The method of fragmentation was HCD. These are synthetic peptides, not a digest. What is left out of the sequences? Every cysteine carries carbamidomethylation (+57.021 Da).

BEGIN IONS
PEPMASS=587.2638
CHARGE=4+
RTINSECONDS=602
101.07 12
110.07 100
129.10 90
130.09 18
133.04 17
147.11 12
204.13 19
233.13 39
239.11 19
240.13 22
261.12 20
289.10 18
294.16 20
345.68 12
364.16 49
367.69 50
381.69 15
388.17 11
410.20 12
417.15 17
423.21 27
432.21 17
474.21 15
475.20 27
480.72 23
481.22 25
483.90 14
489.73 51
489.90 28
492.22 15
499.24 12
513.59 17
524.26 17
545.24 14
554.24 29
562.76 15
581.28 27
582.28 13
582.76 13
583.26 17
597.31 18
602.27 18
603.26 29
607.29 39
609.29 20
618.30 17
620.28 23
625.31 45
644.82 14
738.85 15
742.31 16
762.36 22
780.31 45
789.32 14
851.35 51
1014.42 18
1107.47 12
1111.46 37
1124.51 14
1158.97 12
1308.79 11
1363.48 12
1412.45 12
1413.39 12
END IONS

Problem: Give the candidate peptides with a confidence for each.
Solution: RHETTHTDEKPYACQQCGK (firm, 99%)

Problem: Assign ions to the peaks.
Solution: 110.07 [H immonium], 129.10 [y1-H2O], 851.35 [y7], 489.73 [b8(2+)], 364.16 [y3], 780.31 [y6], 625.31 [b5], 607.29 [b5-H2O], 233.13 [internal-PY-CO], 1111.46 [y9], 603.26 [y5-NH3], 554.24 [b9(2+)], 475.20 [y4-NH3], 423.21 [b3], 481.22 [b8-NH3(2+)], 620.28 [y5], 480.72 [b8-H2O(2+)], 762.36 [b6], 609.29 [b10-H2O(2+)], 261.12 [internal-PY], 294.16 [b2], 204.13 [y2], 239.11 [internal-TH], 289.10 [internal-CQ], 597.31 [a5], 130.09 [y1-NH3], 1014.42 [y8], 133.04 [C(cam) immonium], 524.26 [b4], 432.21 [b7(2+)], 417.15 [internal-CQQ], 618.30 [b10(2+)], 742.31 [y12(2+)], 474.21 [y4-H2O], 492.22 [y4], 381.69 [b6(2+)], 545.24 [b9-H2O(2+)], 582.76 [precursor-H2O(4+)], 1107.47 [b9], 147.11 [y1], 101.07 [Q immonium], 499.24 [b12(3+)]